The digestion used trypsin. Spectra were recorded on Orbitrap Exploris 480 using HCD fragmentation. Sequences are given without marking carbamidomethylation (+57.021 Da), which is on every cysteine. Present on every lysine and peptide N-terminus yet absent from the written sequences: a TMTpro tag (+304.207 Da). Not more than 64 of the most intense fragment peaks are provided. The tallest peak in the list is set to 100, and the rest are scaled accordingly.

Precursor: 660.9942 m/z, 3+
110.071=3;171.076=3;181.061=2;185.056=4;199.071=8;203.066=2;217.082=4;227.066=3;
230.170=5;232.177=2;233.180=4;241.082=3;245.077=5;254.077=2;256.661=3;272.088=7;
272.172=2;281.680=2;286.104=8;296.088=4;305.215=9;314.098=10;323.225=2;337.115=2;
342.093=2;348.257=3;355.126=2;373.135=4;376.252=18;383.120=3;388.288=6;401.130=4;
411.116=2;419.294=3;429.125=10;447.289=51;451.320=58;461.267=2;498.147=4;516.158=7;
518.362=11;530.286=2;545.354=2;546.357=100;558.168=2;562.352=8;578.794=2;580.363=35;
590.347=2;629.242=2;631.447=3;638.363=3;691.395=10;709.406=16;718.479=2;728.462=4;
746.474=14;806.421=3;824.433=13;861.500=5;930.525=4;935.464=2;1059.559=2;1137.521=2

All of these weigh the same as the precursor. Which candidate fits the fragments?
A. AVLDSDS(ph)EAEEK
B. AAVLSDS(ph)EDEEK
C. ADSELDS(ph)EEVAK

B

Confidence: very strong, 99%
Peak labels: 185.056 internal SD-H2O; 203.066 internal SD; 217.082 internal ED-CO; 227.066 internal ED-H2O; 245.077 internal ED; 281.680 y2-H2O(2+); 305.215 intact tag; 348.257 a1; 376.252 b1; 419.294 a2; 447.289 b2; 451.320 y1; 518.362 a3; 546.357 b3; 562.352 y2-H2O; 580.363 y2; 691.395 y3-H2O; 709.406 y3; 718.479 a5; 728.462 b5-H2O; 746.474 b5; 806.421 y4-H2O; 824.433 y4; 861.500 b6; 930.525 b7-H3PO4; 935.464 y5-H2O; 1059.559 b8-H3PO4; 1137.521 y7-H3PO4